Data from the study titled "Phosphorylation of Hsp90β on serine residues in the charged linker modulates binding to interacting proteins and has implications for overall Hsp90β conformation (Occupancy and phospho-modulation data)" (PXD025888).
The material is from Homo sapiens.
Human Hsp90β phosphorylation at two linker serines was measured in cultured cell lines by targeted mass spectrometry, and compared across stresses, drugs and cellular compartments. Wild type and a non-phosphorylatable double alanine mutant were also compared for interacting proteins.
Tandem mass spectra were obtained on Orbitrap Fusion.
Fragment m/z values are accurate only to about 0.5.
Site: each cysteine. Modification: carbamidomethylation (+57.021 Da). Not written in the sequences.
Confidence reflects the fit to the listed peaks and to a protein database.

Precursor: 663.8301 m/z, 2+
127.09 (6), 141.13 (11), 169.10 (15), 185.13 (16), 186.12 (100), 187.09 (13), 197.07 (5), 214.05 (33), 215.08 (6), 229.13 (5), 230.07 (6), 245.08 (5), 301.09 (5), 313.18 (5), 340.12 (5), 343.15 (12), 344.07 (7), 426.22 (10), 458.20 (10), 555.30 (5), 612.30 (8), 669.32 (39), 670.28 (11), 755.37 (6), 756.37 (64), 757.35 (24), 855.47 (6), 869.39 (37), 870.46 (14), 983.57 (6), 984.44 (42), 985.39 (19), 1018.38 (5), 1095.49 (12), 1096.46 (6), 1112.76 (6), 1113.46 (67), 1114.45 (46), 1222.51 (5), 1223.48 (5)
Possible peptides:
#1 NVEDLSGGELQR(+10.01) - 99%
Modifications: a heavy SILAC label on R12
Elemental formula: C47[13C]6H89N13[15N]4O22
Monoisotopic mass: 1325.6451 Da
Precursor error: +0.4 ppm
Bonds covered: 10 of 11
Order not fixed by the main ion series: N1-V2
Ions assigned:
- y_1, 185.13
- y_2, 313.18
- y_3, 426.22
- y_4, 555.30
- y_5, 612.30
- y_6, 669.32
- y_7, 756.37
- y_8, 869.39
- y_9, 984.44
- y_10, 1113.46
- b_2, 214.05
- b_3, 343.15
- b_4, 458.20
- y_10-H2O, 1095.49
- b_2-NH3, 197.07
- b_8-NH3, 755.37
- a_2, 186.12
- y_6 isotope, 670.28
- y_7 isotope, 757.35
- y_8 isotope, 870.46
- y_9 isotope, 985.39
- y_10 isotope, 1114.45